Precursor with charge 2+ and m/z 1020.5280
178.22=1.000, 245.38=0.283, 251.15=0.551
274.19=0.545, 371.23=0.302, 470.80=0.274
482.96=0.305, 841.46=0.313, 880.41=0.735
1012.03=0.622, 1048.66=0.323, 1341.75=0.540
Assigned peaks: 274.19: y2 +VR, 880.41: y7, 251.15: b2 +HL, 1012.03: parent-NH3^2+
Top candidate: HLLPLTDRVDSFNEEVR
Probability: 0.60

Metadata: Organism: Homo sapiens. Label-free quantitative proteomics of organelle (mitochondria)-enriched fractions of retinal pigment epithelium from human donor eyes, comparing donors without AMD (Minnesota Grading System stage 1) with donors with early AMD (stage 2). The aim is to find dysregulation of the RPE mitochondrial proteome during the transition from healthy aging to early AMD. Digestion was done with trypsin. Instrument: Orbitrap Fusion Lumos.